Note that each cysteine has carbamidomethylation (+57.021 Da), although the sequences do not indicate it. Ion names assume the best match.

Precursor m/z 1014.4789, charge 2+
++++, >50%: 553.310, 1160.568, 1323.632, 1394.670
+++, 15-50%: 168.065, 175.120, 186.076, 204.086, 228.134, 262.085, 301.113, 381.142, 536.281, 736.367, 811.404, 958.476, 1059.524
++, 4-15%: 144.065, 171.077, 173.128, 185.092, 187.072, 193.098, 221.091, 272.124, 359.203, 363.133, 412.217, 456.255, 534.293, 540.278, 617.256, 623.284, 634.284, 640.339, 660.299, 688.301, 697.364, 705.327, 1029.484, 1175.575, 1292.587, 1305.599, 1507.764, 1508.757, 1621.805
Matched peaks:
y1: 175.12
SP internal: 185.09
GE internal: 187.07
a2: 193.10
b2: 221.09
NL internal: 228.13
GEN internal: 301.11
y3: 359.20
y4: 456.26
y5-NH3: 536.28
y5: 553.31
b6-NH3: 617.26
b6: 634.28
y6: 640.34
b7-NH3: 688.30
y7: 697.36
b7: 705.33
y8: 811.40
y9: 958.48
y10: 1059.52
y11: 1160.57
y12: 1323.63
y13: 1394.67
y14: 1507.76
y14 iso1: 1508.76
y15: 1621.81
Peptide matches:
* GYGENLAYTTFNGSPPPSR, high
Modifications: none | Explained intensity: 69% | Cleavages seen: 15 of 18 | From protein: SCP domain-containing protein (DPMN_187403, A0A9D4DN97) | Protein's organism: Dreissena polymorpha | Precursor neutral mass: 2026.943 Da | Residues whose order the peaks leave open: G1-Y2, G3-E4, P17-S18

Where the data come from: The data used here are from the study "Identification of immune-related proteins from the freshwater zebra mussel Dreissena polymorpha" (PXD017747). The analysed material came from Dreissena polymorpha. Protein digestion was performed with trypsin. The experiment used Q Exactive HF as its mass spectrometer.